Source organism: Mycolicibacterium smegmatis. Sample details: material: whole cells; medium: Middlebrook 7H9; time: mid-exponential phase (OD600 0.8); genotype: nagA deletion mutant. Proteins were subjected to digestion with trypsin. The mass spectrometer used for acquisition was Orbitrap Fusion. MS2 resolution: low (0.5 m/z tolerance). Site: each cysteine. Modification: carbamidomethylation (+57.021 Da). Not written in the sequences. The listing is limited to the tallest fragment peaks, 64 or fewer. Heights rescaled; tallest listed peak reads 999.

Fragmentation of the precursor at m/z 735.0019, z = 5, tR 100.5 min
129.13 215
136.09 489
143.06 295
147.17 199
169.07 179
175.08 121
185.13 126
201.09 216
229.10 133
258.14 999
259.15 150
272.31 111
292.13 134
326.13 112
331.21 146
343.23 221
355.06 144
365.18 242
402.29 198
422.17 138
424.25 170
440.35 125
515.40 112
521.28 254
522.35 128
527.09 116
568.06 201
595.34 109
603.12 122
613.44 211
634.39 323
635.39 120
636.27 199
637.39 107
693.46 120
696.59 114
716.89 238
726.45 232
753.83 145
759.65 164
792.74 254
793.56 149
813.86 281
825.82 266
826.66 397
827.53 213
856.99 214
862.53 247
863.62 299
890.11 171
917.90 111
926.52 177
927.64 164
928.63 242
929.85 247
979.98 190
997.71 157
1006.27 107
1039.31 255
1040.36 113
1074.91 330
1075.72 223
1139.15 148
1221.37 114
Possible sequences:
1. AADLPPAVGVLVEYQAGDADKGKEAAHAVALQIAALK: confident
PTMs: none; Molecular formula: C164H268N44O51; Calculated monoisotopic mass: 3669.9730 Da; Precursor mass error: +0.0 ppm; Matched intensity: 41%; Backbone bonds with an ion: 17 of 36; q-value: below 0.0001; Taxon: Mycolicibacterium smegmatis; Neutral mass: 3669.973 Da; Residues the ladder does not order: L4-A7, V8-L11, E13-Y14, D18-A19, D20-A26, V29-Q32, A35-L36
Labelled peaks:
129.13: y1-H2O
136.09: Y immonium
143.06: b2
147.17: y1
258.14: b3
331.21: y3
343.23: a4
402.29: y4
515.40: y5
568.06: y11 2+
636.27: b7
637.39: b7 M+1
759.65: y23 3+
826.66: b17 2+
856.99: y25 3+
890.11: y26 3+
917.90: y18 2+
926.52: y9
997.71: y10
1039.31: y21 2+
1074.91: y22 2+